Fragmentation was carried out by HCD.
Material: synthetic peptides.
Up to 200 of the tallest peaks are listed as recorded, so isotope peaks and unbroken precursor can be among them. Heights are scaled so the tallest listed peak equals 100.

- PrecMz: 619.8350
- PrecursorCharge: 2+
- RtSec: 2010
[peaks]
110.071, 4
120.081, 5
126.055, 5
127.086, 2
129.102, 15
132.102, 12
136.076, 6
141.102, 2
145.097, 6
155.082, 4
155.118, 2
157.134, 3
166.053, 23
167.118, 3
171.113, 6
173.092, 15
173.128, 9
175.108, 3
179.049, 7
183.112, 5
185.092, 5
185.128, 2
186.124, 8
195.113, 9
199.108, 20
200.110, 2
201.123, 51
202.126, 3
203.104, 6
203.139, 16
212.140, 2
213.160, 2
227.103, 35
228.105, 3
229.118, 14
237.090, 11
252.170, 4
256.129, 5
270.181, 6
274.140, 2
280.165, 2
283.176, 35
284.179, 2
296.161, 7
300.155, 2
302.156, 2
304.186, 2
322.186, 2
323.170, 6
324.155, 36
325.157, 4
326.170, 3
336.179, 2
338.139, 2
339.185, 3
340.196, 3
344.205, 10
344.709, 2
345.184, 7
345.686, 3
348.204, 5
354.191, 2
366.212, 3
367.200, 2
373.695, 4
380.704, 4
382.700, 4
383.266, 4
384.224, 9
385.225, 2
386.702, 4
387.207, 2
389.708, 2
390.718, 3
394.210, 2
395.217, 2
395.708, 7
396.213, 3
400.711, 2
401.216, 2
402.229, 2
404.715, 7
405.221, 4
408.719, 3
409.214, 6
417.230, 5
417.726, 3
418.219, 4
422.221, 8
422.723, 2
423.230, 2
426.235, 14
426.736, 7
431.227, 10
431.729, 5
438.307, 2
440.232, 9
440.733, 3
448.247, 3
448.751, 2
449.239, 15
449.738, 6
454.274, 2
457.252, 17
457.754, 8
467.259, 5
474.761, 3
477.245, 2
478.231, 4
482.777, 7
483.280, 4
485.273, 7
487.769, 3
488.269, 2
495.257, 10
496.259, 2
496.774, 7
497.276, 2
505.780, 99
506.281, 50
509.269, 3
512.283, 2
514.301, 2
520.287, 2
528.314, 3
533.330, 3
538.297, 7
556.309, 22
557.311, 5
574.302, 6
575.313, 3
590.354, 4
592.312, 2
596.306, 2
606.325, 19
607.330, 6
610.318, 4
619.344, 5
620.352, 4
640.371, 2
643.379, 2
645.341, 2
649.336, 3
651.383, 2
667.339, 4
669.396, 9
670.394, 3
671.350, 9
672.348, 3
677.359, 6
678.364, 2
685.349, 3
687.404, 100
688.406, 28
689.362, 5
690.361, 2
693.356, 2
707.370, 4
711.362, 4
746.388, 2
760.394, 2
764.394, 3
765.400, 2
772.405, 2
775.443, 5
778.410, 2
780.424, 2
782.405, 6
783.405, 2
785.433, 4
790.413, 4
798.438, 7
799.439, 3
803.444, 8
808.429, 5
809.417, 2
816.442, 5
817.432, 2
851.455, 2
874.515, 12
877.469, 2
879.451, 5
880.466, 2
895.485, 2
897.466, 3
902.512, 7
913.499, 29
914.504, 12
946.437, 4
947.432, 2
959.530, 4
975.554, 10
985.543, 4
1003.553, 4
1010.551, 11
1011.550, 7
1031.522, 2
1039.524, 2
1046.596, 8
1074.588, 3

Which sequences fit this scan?
DLPPEPGKTTAL
Probability: 0.99
Next best: none close

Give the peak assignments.
y1 132.102, y2-18 185.128, a2 201.123, a2 iso1 202.126, y2 203.139, b2 229.118, int. TTA-18 256.129, int. TTA 274.140, int. PGK 283.176, int. PGK iso1 284.179, y3 304.186, int. PPE 324.155, int. PPE iso1 325.157, b3 326.170, y7(2+) 344.205, y7(2+) iso1 344.709, int. PGKT 384.224, int. PGKT iso1 385.225, b8(2+) 417.726, y9-18(2+) 448.247, y9-18(2+) iso1 448.751, y9(2+) 457.252, y9(2+) iso1 457.754, int. PPEPG 478.231, int. PGKTT 485.273, y10-18(2+) 496.774, y10-18(2+) iso1 497.276, y10(2+) 505.780, y10(2+) iso1 506.281, int. PEPGK 509.269, y5 533.330, int. PGKTTA 556.309, int. PGKTTA iso1 557.311, y6 590.354, int. PPEPGK 606.325, int. PPEPGK iso1 607.330, int. PEPGKT 610.318, y7-18 669.396, y7-18 iso1 670.394, y7 687.404, y7 iso1 688.406, y8-18 798.438, y8-18 iso1 799.439, y8 816.442, y9-18 895.485, y9 913.499, y9 iso1 914.504, y10 1010.551, y10 iso1 1011.550

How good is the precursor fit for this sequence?
With a calculated m/z of 619.8350, the error comes to 0.0 ppm.

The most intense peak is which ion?
The m/z 687.404 peak is y7, meaning the last 7 residues (PGKTTAL), charge 1+.

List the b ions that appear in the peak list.
b2, b3 and b8.

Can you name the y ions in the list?
y1, y2, y3, y5, y6, y7, y8, y9 and y10.